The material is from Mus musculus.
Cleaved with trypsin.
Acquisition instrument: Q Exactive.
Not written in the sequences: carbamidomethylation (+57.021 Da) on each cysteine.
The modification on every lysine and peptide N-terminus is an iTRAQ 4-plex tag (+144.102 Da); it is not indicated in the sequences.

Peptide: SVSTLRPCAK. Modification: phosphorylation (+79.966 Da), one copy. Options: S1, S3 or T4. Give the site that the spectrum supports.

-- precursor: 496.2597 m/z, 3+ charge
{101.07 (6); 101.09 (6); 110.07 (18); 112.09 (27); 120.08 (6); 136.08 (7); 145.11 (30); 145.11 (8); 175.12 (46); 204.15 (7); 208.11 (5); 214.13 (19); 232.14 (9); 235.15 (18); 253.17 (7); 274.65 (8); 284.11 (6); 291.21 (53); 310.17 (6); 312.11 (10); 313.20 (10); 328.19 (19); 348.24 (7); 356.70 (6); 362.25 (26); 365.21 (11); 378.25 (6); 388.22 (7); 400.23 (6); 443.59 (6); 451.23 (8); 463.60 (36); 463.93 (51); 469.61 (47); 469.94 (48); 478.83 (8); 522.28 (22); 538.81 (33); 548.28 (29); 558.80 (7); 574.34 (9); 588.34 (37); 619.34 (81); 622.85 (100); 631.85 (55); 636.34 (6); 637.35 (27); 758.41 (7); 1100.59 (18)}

The evidence from b1 at 312.11, y8^2+ at 538.81 and y9^2+ at 588.34 fits S1 and not S3. The ions b1 at 312.11, y8^2+ at 538.81 and y9^2+ at 588.34 fit S1 and not T4. S[Phospho]VSTLRPCAK, modified at S1.

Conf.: high, 98%
Peak annotations:
mz,ion
291.21,y1
362.25,y2
522.28,y3
619.34,y4
310.17,y4^2+
388.22,y5^2+
538.81,y8^2+
588.34,y9^2+
312.11,b1
758.41,y5-NH3
313.20,b2-H3PO4
400.23,b3-H3PO4
284.11,a1
463.60,p-H3PO4^3+
112.09,R-NH3 immonium
145.11,intact tag